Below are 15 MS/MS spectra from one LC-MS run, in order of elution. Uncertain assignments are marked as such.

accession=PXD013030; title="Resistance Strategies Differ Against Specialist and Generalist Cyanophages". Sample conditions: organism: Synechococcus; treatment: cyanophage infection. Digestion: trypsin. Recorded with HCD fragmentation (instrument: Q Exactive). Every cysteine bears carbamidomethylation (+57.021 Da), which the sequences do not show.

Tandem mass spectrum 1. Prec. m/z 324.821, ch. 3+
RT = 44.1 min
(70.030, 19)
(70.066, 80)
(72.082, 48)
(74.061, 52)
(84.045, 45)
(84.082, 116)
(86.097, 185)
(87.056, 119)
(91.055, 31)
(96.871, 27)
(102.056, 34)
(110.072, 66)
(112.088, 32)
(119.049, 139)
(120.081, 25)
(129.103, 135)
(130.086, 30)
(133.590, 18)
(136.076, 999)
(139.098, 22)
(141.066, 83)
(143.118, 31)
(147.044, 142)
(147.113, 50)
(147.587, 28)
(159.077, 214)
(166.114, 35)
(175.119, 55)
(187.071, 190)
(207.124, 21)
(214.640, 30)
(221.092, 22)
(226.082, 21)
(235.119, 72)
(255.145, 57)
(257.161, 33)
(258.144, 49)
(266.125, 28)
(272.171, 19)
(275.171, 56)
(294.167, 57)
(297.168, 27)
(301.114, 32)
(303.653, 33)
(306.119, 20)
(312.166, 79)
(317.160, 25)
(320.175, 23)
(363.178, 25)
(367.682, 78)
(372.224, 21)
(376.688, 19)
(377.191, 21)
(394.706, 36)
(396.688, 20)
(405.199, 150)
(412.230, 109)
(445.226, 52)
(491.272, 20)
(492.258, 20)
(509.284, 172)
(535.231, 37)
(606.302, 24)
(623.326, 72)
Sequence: YGENPHQK - 90%
Precursor neutral mass: 971.441 Da
Fragment ions:
136.08  Imm-Y
159.08  int GE-CO
187.07  int GE
509.28  y4
405.20  y7++
129.10  y1-H2O
87.06  Imm-N
84.08  Imm-K-NH3
412.23  y3
70.07  Imm-P
312.17  y5++
367.68  y6-H2O++
235.12  int PH
623.33  y5
110.07  Imm-H
255.15  y4++
275.17  y2
74.06  y1++
147.11  y1
258.14  y2-NH3
84.05  Imm-E-H2O
102.06  Imm-E
257.16  y2-H2O
303.65  y5-NH3++
301.11  int GEN
130.09  y1-NH3
266.13  int HQ
363.18  int PHQ
606.30  y5-NH3
221.09  b2
207.12  int PH-CO
492.26  y4-NH3
396.69  y7-NH3++
491.27  y4-H2O
376.69  y6++

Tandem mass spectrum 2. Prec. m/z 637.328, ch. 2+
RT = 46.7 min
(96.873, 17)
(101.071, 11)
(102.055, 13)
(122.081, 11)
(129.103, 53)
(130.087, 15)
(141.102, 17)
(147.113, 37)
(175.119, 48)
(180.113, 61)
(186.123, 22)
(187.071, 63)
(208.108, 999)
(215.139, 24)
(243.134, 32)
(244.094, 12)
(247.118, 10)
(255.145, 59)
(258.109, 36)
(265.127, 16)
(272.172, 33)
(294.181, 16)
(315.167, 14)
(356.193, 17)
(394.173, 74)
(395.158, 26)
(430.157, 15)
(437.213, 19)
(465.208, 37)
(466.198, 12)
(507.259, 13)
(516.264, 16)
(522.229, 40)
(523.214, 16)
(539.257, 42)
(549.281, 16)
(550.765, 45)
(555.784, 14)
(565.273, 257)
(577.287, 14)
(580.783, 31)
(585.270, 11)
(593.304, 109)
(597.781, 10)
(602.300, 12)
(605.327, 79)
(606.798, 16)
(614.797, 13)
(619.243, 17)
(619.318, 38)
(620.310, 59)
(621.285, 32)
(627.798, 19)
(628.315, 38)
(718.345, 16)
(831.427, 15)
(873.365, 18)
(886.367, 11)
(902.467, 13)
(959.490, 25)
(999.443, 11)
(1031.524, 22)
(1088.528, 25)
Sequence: IEETM[+15.9949]HELKK - 90%
Precursor neutral mass: 1272.641 Da
Fragment ions:
605.33  p-CH4SO++
129.10  y1-H2O
628.32  p-H2O++
147.11  y1
243.13  b2
580.78  y9++
215.14  a2
1031.52  y8
516.26  y8++
130.09  y1-NH3
102.06  Imm-E
902.47  y7
507.26  y8-H2O++
886.37  b7
999.44  b8

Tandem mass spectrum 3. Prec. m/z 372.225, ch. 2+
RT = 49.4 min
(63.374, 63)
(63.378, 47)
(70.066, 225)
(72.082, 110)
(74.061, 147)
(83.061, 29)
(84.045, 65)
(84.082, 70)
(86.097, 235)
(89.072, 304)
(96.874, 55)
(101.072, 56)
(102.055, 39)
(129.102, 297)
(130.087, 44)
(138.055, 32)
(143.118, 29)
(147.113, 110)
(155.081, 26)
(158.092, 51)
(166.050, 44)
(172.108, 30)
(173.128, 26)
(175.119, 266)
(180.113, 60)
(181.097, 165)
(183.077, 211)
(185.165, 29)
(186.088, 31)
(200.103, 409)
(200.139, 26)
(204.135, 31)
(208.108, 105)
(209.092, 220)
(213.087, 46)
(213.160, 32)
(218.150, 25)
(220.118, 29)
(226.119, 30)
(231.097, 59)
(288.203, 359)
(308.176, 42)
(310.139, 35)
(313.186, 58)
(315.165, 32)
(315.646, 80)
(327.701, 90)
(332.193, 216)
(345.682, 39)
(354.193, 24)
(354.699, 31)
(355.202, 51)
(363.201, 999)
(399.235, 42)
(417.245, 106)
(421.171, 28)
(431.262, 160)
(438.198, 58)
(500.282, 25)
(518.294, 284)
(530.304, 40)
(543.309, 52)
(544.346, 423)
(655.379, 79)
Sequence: AQLVGQK - 90%
Precursor neutral mass: 742.435 Da
Fragment ions:
544.35  y5
200.10  b2
129.10  y1-H2O
86.10  Imm-L/I
332.19  y3
183.08  b2-NH3
431.26  y4
147.11  y1
72.08  Imm-V
655.38  y6-NH3
84.08  Imm-K-NH3
84.05  Imm-Q-NH3
313.19  b3
101.07  Imm-Q
130.09  y1-NH3
315.17  y3-NH3
172.11  a2

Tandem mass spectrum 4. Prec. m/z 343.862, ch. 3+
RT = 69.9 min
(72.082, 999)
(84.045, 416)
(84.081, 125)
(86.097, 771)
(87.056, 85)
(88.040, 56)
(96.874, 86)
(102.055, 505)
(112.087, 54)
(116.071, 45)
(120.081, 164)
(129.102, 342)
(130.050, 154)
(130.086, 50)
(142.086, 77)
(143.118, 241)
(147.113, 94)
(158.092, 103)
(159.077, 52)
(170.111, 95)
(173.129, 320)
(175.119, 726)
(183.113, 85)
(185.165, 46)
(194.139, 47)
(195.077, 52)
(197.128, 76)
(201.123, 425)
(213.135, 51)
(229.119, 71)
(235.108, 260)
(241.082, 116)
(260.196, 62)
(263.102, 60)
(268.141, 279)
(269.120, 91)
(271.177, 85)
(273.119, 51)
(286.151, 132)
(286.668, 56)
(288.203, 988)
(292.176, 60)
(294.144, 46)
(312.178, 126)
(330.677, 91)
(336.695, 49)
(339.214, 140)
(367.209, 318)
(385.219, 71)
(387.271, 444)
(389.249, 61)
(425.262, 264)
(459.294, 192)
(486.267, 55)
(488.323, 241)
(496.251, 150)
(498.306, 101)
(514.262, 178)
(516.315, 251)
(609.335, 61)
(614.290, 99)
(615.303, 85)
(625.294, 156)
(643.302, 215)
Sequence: ERVEEVLR - 99%
Precursor neutral mass: 1028.564 Da
Fragment ions:
72.08  Imm-V
288.20  y2
86.10  Imm-L/I
175.12  y1
102.06  a1
387.27  y3
201.12  int VE-CO
84.05  Imm-E-H2O
367.21  b3-H2O
268.14  b2-H2O
516.32  y4
643.30  b5
514.26  b4
625.29  b5-H2O
496.25  b4-H2O
286.15  b2
158.09  y1-NH3
498.31  y4-H2O
271.18  y2-NH3
229.12  int VE
385.22  b3
486.27  a4
112.09  Imm-R-NH3
194.14  y3++

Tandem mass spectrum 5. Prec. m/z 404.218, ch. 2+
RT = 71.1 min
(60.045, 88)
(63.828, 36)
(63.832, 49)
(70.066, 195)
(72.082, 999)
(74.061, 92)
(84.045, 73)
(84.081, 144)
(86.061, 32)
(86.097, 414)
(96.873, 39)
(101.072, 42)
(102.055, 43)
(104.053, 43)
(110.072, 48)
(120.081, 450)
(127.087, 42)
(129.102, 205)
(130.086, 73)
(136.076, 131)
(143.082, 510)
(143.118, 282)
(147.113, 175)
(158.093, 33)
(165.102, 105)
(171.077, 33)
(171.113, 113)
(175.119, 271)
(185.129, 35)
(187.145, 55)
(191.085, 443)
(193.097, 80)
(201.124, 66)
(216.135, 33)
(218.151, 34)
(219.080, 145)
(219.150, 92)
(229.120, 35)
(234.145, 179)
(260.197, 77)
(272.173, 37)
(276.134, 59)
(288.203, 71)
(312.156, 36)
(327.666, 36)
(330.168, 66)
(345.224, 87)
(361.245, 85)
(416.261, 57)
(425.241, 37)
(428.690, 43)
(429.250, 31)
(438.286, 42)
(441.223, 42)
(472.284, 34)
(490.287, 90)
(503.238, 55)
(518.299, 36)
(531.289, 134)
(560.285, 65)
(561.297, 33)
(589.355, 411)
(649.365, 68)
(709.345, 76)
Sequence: SMVETIK - 99%
Precursor neutral mass: 806.421 Da
Fragment ions:
72.08  Imm-V
191.09  a2
86.10  Imm-L/I
589.36  y5
129.10  y1-H2O
147.11  y1
219.08  b2
84.08  Imm-K-NH3
74.06  Imm-T
490.29  y4
60.05  a1
361.25  y3
260.20  y2
84.05  Imm-E-H2O
130.09  y1-NH3
330.17  int VET
102.06  Imm-E
104.05  Imm-M
312.16  int VET-H2O

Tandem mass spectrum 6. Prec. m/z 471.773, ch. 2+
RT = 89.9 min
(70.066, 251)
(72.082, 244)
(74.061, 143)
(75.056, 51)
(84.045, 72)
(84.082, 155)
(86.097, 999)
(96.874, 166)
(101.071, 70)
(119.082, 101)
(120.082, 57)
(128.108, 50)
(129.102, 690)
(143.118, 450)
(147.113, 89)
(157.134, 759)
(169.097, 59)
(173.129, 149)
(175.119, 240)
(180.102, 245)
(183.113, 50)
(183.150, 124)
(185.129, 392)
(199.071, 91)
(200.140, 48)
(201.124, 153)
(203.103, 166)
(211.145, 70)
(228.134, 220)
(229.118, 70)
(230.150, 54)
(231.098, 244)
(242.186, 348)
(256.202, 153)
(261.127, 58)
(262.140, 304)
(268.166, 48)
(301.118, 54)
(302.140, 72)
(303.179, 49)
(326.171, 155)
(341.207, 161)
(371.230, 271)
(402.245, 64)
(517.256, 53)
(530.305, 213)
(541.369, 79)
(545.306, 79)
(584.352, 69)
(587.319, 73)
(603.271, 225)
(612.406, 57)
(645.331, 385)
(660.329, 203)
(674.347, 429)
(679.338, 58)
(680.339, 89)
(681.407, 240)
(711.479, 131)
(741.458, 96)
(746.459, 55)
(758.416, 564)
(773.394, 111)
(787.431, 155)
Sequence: AILDQVQR - 99%
Precursor neutral mass: 941.531 Da
Fragment ions:
86.10  Imm-L/I
157.13  a2
758.42  y6
185.13  b2
645.33  y5
72.08  Imm-V
175.12  y1
530.31  y4
84.05  Imm-Q-NH3
101.07  Imm-Q
402.25  y3
303.18  y2

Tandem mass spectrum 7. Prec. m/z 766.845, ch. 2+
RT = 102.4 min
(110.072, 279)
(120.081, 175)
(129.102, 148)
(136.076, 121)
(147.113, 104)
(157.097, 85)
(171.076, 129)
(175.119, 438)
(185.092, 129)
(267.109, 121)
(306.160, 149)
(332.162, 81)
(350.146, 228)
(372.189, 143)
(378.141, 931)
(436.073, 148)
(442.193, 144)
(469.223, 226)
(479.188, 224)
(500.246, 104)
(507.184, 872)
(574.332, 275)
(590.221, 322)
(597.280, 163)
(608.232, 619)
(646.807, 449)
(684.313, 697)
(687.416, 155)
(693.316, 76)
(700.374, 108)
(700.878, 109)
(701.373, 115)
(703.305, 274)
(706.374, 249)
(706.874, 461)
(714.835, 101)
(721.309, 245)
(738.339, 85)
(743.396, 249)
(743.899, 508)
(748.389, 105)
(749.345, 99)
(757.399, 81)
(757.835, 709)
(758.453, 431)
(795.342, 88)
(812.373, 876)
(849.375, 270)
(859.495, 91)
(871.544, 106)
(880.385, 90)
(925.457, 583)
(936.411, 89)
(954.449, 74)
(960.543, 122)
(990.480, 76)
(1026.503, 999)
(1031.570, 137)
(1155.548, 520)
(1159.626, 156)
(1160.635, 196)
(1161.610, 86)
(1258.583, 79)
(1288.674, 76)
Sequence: [-17.0265]-QEHETLQSQYMR - 99%
Precursor neutral mass: 1531.675 Da
Fragment ions:
1026.50  y8
378.14  b3
812.37  y6
507.18  b4
757.84  p-H2O++
684.31  y5
608.23  b5
925.46  y7
1155.55  y9
646.81  y10++
175.12  y1
590.22  b5-H2O
110.07  Imm-H
703.31  b6-H2O
849.38  b7
721.31  b6
350.15  a3
469.22  y3
479.19  a4
597.28  y4
306.16  y2
136.08  Imm-Y
267.11  int EH
936.41  b8
795.34  y6-NH3
693.32  a6
Probable second peptide in the scan: SPEQPLASSGPSNSTTPNTTVVK (3+), giving y1 147.11, b2 185.09, b4 442.19, y8 859.50, b10 954.45, y9 960.54, y11 1161.61

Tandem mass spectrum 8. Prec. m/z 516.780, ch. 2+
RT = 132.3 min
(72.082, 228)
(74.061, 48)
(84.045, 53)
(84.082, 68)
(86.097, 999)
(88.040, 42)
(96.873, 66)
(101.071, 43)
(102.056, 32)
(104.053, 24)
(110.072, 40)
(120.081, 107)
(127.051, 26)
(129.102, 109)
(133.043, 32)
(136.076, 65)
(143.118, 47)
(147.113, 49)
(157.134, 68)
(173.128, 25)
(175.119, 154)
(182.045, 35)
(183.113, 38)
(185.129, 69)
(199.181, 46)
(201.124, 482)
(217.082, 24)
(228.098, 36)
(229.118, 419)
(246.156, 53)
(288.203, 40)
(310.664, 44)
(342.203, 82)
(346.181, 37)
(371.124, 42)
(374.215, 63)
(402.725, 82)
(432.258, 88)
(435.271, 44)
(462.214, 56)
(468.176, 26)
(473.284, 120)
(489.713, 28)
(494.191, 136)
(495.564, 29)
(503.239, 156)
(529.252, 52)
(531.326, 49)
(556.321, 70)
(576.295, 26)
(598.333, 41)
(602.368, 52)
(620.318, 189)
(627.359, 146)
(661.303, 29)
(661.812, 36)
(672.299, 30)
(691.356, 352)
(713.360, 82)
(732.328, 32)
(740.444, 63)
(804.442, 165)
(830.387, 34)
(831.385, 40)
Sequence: DLLAM[+15.9949]VQAR - 99%
Precursor neutral mass: 1031.545 Da
Fragment ions:
86.10  Imm-L/I
201.12  a2
229.12  b2
691.36  y6
72.08  Imm-V
620.32  y5
804.44  y7
175.12  y1
627.36  y6-CH4SO
473.28  y4
342.20  b3
402.73  y7++
556.32  y5-CH4SO
185.13  int LA
157.13  int LA-CO
740.44  y7-CH4SO
374.22  y3
84.05  Imm-Q-NH3
246.16  y2
310.66  y5++
101.07  Imm-Q
88.04  a1
346.18  y6++
104.05  Imm-M

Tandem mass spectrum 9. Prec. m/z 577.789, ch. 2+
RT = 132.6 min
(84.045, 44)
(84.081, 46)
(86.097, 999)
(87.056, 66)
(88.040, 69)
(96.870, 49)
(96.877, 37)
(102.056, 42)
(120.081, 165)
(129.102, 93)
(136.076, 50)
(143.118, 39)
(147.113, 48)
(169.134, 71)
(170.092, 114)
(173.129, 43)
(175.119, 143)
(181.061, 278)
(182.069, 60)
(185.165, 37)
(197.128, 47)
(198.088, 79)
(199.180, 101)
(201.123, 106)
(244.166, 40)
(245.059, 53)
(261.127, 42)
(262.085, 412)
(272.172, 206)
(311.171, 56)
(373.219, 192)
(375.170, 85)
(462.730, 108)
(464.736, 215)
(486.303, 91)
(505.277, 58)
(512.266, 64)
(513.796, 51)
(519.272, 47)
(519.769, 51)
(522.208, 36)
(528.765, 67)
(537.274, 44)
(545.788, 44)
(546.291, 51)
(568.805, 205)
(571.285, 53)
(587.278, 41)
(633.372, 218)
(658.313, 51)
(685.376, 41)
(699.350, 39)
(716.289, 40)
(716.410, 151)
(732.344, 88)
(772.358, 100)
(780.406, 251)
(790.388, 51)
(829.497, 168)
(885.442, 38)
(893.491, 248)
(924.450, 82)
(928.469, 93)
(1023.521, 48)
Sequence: NM[+15.9949]IM[+15.9949]FLTPR - 99%
Precursor neutral mass: 1153.563 Da
Fragment ions:
86.10  Imm-L/I
262.09  b2
780.41  y6
893.49  y7
633.37  y5
272.17  y2
373.22  y3
829.50  y7-CH4SO
120.08  Imm-F
716.41  y6-CH4SO
175.12  y1
486.30  y4
375.17  b3
198.09  b2-CH4SO
87.06  a1
311.17  b3-CH4SO
245.06  b2-NH3
546.29  p-CH4SO++ iso1
545.79  p-CH4SO++
261.13  int M[+15.9949]I
522.21  b4

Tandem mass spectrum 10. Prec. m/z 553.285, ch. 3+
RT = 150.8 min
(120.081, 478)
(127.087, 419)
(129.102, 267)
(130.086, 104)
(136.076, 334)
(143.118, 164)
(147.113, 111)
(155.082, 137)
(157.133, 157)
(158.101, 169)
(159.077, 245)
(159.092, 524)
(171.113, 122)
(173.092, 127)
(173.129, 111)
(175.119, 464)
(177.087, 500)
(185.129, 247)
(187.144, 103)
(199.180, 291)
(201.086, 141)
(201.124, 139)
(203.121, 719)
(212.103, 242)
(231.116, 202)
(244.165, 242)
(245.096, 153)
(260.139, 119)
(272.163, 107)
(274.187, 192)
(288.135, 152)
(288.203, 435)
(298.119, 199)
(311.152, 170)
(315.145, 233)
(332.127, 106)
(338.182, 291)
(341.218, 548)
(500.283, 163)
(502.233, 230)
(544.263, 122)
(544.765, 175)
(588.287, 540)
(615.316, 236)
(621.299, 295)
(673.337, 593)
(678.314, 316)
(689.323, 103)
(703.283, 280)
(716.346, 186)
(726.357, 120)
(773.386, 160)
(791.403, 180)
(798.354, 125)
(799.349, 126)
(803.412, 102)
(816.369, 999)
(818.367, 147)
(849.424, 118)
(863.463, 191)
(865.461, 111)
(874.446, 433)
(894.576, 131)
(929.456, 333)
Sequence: SPHPFSITLGPADYR - 90%
Precursor neutral mass: 1656.833 Da
Fragment ions:
120.08  Imm-F
175.12  y1
874.45  y8-H2O
136.08  Imm-Y
678.31  y6
621.30  y5
338.18  y2
791.40  y7
311.15  y5++
773.39  y7-H2O
849.42  b8-H2O
272.16  int TLG

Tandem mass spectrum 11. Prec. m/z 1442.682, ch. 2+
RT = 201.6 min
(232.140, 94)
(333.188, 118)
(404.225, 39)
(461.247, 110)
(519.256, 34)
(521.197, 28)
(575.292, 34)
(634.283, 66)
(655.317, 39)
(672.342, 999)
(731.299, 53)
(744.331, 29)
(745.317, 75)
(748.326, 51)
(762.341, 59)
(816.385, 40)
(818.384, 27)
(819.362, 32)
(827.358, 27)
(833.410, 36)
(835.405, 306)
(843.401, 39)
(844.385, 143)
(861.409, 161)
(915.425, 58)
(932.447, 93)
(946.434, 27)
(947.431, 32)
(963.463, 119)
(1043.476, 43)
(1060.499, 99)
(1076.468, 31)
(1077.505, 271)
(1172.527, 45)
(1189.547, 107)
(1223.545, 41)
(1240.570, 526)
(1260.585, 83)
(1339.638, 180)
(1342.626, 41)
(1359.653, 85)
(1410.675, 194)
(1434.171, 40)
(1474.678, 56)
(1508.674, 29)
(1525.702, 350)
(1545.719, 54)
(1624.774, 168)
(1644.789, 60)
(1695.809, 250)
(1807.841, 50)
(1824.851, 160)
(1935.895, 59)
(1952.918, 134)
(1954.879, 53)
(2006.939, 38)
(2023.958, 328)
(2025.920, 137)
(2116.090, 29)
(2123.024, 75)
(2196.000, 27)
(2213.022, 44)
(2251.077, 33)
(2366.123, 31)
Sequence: LAGNYDQVAQEAVDAVYNQYPNGATGR - 99%
Precursor neutral mass: 2883.349 Da
Fragment ions:
672.34  y7
1240.57  y11
1525.70  y14
2023.96  y19
835.41  y8
1077.51  y10
1695.81  y16
1410.68  y13
1339.64  y12
1624.77  y15
861.41  b8
1824.85  y17
844.39  b8-NH3
1952.92  y18
963.46  y9
333.19  y3
461.25  y5
1189.55  b11
1060.50  b10
232.14  y2
932.45  b9
1359.65  b13
1260.59  b12
2123.02  y20
745.32  b7-NH3
634.28  b6
1644.79  b16
1935.90  y18-NH3
762.34  b7
915.43  b9-NH3
1474.68  b14
1545.72  b15
1807.84  b17
1172.53  b11-NH3
2213.02  b20
1043.48  b10-NH3
1342.63  b13-NH3
1223.55  y11-NH3
1434.17  p-NH3++
655.32  y7-NH3
404.23  y4
843.40  b8-H2O
833.41  a8
575.29  y6
519.26  b5
2251.08  y21
947.43  y9-NH3 iso1
1508.67  y14-NH3
744.33  b7-H2O
521.20  int NYDQ
818.38  y8-NH3
2196.00  b20-NH3
946.43  y9-NH3

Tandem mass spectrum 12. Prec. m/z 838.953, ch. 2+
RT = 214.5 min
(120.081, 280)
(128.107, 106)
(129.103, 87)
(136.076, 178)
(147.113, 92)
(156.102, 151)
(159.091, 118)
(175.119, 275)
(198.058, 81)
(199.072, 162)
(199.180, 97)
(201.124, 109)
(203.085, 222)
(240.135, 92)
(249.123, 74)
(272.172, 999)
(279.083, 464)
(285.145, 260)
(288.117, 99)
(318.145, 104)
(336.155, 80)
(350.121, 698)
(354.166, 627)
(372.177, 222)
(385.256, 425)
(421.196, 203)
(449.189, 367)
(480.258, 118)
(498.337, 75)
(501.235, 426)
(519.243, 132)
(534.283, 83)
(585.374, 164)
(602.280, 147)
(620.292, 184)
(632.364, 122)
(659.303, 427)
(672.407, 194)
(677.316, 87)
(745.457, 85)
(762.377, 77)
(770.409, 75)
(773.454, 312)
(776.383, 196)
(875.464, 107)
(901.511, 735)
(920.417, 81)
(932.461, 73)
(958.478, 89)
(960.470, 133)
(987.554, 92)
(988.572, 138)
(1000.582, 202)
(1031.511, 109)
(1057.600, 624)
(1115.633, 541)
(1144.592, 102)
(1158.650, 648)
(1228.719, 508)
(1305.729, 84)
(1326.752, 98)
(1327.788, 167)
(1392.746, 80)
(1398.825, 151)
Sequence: MM[+15.9949]AVLGAELILTEAAK - 65% / M[+15.9949]MAVLGAELILTEAAK - 30%
Precursor neutral mass: 1675.891 Da
Fragment ions for the first candidate:
350.12  b3
1115.63  y11
1228.72  y12
279.08  b2
449.19  b4
421.20  a4
1327.79  y13
1398.83  y14
632.36  y6
201.12  y2-NH3
147.11  y1
129.10  y1-H2O
745.46  y7
932.46  b9

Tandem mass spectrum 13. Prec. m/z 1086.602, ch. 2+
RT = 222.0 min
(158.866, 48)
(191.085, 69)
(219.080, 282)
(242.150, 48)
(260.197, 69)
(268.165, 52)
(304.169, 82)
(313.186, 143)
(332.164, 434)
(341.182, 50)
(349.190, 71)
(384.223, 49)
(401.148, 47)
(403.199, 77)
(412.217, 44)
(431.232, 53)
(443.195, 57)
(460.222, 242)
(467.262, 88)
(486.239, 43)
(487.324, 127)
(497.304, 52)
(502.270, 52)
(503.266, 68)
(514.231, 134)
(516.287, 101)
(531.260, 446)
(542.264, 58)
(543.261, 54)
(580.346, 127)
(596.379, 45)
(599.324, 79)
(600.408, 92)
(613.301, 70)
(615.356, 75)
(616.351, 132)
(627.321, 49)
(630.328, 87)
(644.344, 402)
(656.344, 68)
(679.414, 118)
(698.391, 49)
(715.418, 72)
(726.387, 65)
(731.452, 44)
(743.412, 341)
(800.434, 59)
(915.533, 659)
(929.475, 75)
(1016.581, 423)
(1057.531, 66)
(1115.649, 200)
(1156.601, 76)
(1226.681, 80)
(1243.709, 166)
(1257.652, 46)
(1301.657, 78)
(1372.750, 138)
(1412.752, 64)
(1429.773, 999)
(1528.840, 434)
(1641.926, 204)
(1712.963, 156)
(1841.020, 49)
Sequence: M[+15.9949]ALQALVGEQVTPSMLNLLK - 90%
Precursor neutral mass: 2171.189 Da
Fragment ions:
1429.77  y13
915.53  y8
531.26  b5
332.16  b3
1528.84  y14
1016.58  y9
644.34  b6
743.41  b7
219.08  b2
460.22  b4
1641.93  y15
1115.65  y10
1243.71  y11
1712.96  y16
313.19  int ALQ
1372.75  y12
514.23  b5-NH3
616.35  a6
580.35  b6-CH4SO
487.32  y4
679.41  b7-CH4SO
600.41  y5
467.26  b5-CH4SO
304.17  a3
1226.68  y11-NH3
1156.60  b11
929.48  b9
715.42  a7
191.09  a2
260.20  y2
503.27  a5
656.34  int PSMLNL
1057.53  b10
726.39  b7-NH3
1412.75  y13-NH3
800.43  b8
443.20  b4-NH3
543.26  int PSMLN
268.17  b3-CH4SO
384.22  int ALQA
1841.02  y17
627.32  b6-NH3
242.15  int LQ
1257.65  b12
731.45  y6

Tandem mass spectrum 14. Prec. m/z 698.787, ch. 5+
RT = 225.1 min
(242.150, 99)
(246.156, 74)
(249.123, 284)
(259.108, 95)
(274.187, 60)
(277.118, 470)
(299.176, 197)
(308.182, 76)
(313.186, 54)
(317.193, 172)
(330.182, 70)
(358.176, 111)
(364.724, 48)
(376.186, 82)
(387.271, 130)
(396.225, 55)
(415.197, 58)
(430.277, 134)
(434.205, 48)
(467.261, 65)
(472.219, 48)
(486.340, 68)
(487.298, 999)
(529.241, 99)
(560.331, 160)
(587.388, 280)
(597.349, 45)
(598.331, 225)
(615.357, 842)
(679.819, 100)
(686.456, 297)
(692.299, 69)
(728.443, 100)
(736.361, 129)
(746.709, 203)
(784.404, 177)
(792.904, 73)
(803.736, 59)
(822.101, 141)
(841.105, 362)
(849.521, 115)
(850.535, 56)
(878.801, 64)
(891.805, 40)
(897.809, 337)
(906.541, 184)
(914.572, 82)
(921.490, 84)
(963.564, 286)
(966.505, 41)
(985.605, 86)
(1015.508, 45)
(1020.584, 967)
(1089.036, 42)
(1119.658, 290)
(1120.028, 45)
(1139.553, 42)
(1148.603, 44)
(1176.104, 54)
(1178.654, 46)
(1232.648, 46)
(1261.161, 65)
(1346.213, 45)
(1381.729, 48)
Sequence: LPNAAFFGGM[+15.9949]GHAALLGTTSLGHIIGIGAIQGLAAR - 90%
Precursor neutral mass: 3488.899 Da
Fragment ions:
487.30  y5
615.36  y6
841.11  b26+++
897.81  b28+++
598.33  y6-NH3
746.71  b23+++
784.40  b24+++
317.19  y3
822.10  b25+++
430.28  y4
736.36  b15++
679.82  b14++
728.44  y7
242.15  int IQ
921.49  b29+++
308.18  y6++
246.16  y2
792.90  b16++
1261.16  b26++
467.26  b5
878.80  b27+++
396.23  b4
1176.10  b24++
313.19  int AIQ
1381.73  b29++
364.72  y7++
1232.65  b25++
1346.21  b28++
Probable second peptide in the scan: EFVGGGYVTVLVR (2+), giving y2 274.19, b2 277.12, b3 376.19, y3 387.27, y4 486.34, y5 587.39, y6 686.46, y7 849.52, y8 906.54, y9 963.56, y10 1020.58, y11 1119.66

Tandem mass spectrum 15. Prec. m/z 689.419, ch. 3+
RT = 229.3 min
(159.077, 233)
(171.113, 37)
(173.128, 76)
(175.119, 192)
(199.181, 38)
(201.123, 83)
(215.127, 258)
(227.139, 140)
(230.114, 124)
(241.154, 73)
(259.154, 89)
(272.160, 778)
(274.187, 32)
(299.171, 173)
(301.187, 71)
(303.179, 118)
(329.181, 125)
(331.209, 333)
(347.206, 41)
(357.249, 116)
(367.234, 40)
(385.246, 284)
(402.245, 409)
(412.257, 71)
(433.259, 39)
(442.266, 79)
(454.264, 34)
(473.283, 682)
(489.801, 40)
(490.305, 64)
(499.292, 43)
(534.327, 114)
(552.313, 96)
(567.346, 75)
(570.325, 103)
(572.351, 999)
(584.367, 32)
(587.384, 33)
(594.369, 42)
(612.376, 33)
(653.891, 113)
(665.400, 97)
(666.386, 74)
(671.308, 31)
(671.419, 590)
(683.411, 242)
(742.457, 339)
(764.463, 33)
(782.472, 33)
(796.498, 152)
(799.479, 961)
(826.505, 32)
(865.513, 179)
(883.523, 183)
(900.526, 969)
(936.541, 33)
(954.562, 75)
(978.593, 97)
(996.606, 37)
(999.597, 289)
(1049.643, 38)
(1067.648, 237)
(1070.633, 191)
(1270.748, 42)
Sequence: SALIGQLLSLAVTGAVVAAGVR - 99%
Precursor neutral mass: 2065.235 Da
Fragment ions:
572.35  y6
900.53  y10
799.48  y9
272.16  b3
473.28  y5
671.42  y7
402.25  y4
742.46  y8
331.21  y3
999.60  y11
385.25  b4
683.41  b7
1067.65  b11
159.08  b2
175.12  y1
1070.63  y12
883.52  b9
865.51  b9-H2O
299.17  int IGQ
796.50  b8
329.18  int AVTG
230.11  int TGA
357.25  a4
570.33  b6
665.40  b7-H2O
978.59  b10-H2O
552.31  b6-H2O
201.12  int LS
442.27  b5
173.13  int LS-CO
666.39  b7-NH3
412.26  int LIGQ
1270.75  y14
367.23  b4-H2O
1049.64  b11-H2O
996.61  b10
171.11  int IG
274.19  y2